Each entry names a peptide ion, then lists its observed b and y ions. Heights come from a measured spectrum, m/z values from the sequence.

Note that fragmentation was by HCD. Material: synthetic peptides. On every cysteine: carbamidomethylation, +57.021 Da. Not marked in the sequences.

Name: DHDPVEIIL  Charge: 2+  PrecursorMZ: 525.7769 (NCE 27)
132.102	27 [y1]
245.186	24 [y2]
368.120	9 [b3]
403.688	13 [b7 2+]
693.284	52 [b6]
806.368	100 [b7]
919.452	16 [b8]

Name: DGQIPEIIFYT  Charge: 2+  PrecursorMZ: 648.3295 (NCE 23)
120.066	26 [y1]
173.056	2 [b2]
283.129	47 [y2]
301.114	100 [b3]
414.198	59 [b4]
430.197	16 [y3]
543.281	13 [y4]
640.294	4 [b6]
753.378	22 [b7]
866.462	36 [b8]
882.461	90 [y7]
995.545	7 [y8]
1013.530	51 [b9]
1176.594	13 [b10]

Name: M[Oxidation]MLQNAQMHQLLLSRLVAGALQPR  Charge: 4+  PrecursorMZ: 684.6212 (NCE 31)
175.119	9 [y1]
272.172	6 [y2]
279.083	45 [b2]
392.167	24 [b3]
584.352	8 [y5]
591.360	10 [y16 3+]
635.040	4 [y17 3+]
640.893	14 [y12 2+]
641.373	10 [y6]
675.358	9 [b17 3+]
677.726	7 [y18 3+]
697.436	17 [y13 2+]
701.405	18 [y19 3+]
712.410	8 [y7]
739.420	40 [y20 3+]
753.978	28 [y14 2+]
779.418	31 [b21 3+]
782.106	38 [y21 3+]
818.007	23 [y15 2+]
819.801	100 [y22 3+]
863.481	7 [y23 3+]
886.536	23 [y16 2+]
952.057	9 [y17 2+]
1016.086	7 [y18 2+]
1051.604	6 [y19 2+]
1108.626	12 [y20 2+]

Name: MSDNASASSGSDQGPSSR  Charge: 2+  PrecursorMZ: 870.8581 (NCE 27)
334.107	8 [b3]
446.236	17 [y4]
448.150	8 [b4]
503.257	34 [y5]
519.187	24 [b5]
631.316	19 [y6]
677.256	11 [b7]
833.375	8 [y8]
890.396	46 [y9]
977.428	63 [y10]
1064.460	96 [y11]
1135.497	55 [y12]
1222.529	100 [y13]
1293.567	19 [y14]

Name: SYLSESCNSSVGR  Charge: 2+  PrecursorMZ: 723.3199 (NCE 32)
175.119	5 [y1]
232.140	19 [y2]
251.103	81 [b2]
331.209	6 [y3]
364.187	14 [b3]
390.177	1 [y7 2+]
418.241	10 [y4]
433.693	2 [y8 2+]
451.219	5 [b4]
498.214	1 [y9 2+]
505.273	12 [y5]
541.730	1 [y10 2+]
580.261	2 [b5]
598.272	2 [y11 2+]
619.316	16 [y6]
667.293	1 [b6]
779.346	24 [y7]
866.378	67 [y8]
995.421	36 [y9]
1028.399	1 [b9]
1082.453	100 [y10]
1195.537	29 [y11]

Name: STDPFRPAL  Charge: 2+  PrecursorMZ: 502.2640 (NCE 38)
132.102	6 [y1]
189.087	10 [b2]
203.139	2 [y2]
300.192	9 [y3]
304.114	2 [b3]
350.711	15 [y6 2+]
456.293	9 [y4]
603.361	26 [y5]
700.414	100 [y6]
704.336	1 [b6]
815.441	12 [y7]
872.426	1 [b8]

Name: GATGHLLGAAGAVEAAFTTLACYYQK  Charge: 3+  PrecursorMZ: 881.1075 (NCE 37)
129.066	6 [b2]
147.113	13 [y1]
275.171	17 [y2]
287.135	1 [b4]
389.714	3 [b9 2+]
424.194	9 [b5]
425.233	7 [b10 2+]
438.235	37 [y3]
453.743	29 [b11 2+]
489.262	51 [b12 2+]
537.278	25 [b6]
538.796	21 [b13 2+]
601.298	27 [y4]
603.317	27 [b14 2+]
638.836	16 [b15 2+]
650.362	27 [b7]
674.354	3 [b16 2+]
707.383	10 [b8]
747.889	1 [b17 2+]
761.329	35 [y5]
778.421	30 [b9]
798.412	1 [b18 2+]
832.366	45 [y6]
849.458	28 [b10]
906.479	41 [b11]
945.450	19 [y7]
977.516	100 [b12]
1046.498	19 [y8]
1076.585	17 [b13]
1147.545	17 [y9]
1205.627	9 [b14]
1276.664	8 [b15]
1294.614	10 [y10]
1347.702	9 [b16]
1365.651	6 [y11]
1436.688	2 [y12]
1494.770	3 [b17]
1565.730	1 [y13]

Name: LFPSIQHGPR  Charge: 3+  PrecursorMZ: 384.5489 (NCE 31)
175.119	15 [y1]
233.630	11 [y4 2+]
261.160	15 [b2]
272.172	14 [y2]
297.659	7 [y5 2+]
329.193	56 [y3]
354.201	9 [y6 2+]
397.717	58 [y7 2+]
446.243	83 [y8 2+]
466.252	76 [y4]
594.311	73 [y5]
707.395	47 [y6]
794.427	100 [y7]
891.480	3 [y8]

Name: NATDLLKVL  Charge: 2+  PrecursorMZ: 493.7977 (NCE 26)
132.102	45 [y1]
186.087	63 [b2]
231.170	20 [y2]
287.135	7 [b3]
359.265	20 [y3]
401.258	6 [y7 2+]
402.162	7 [b4]
472.349	24 [y4]
515.246	7 [b5]
585.433	17 [y5]
700.460	48 [y6]
801.508	100 [y7]
855.493	22 [b8]
872.545	7 [y8]

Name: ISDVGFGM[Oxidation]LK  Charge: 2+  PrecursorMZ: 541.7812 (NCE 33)
147.113	16 [y1]
201.123	33 [b2]
260.197	11 [y2]
316.150	48 [b3]
407.232	8 [y3]
415.219	3 [b4]
464.254	26 [y4]
611.322	19 [y5]
668.344	100 [y6]
767.412	41 [y7]
882.439	53 [y8]
969.471	83 [y9]

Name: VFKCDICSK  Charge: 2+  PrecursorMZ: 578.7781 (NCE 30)
147.113	10 [y1]
234.145	11 [y2]
247.144	13 [b2]
375.239	1 [b3]
394.175	20 [y3]
455.710	83 [y7 2+]
507.260	17 [y4]
529.244	79 [y8 2+]
535.270	5 [b4]
622.286	21 [y5]
650.297	6 [b5]
763.381	3 [b6]
782.317	100 [y6]
910.412	74 [y7]
923.411	1 [b7]
1057.480	14 [y8]

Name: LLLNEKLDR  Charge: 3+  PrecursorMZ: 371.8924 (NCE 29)
175.119	14 [y1]
227.175	15 [b2]
266.166	2 [y4 2+]
290.146	5 [y2]
330.687	3 [y5 2+]
387.709	37 [y6 2+]
403.230	17 [y3]
444.251	100 [y7 2+]
500.793	69 [y8 2+]
531.325	14 [y4]
660.367	19 [y5]
774.410	26 [y6]
887.495	2 [y7]

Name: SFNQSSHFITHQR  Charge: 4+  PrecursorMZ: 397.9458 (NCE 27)
175.119	13 [y1]
220.622	13 [y3 2+]
235.108	22 [b2]
271.146	16 [y4 2+]
303.178	28 [y2]
313.503	7 [y7 3+]
327.688	7 [y5 2+]
342.514	5 [y8 3+]
349.151	1 [b3]
371.525	10 [y9 3+]
401.222	19 [y6 2+]
414.211	6 [y10 3+]
429.535	9 [b11 3+]
440.236	41 [y3]
452.225	15 [y11 3+]
469.751	45 [y7 2+]
501.248	4 [y12 3+]
513.267	30 [y8 2+]
541.284	79 [y4]
556.783	100 [y9 2+]
620.813	16 [y10 2+]
654.368	41 [y5]
677.834	18 [y11 2+]
801.437	33 [y6]
938.495	3 [y7]
1025.528	1 [y8]
1112.560	1 [y9]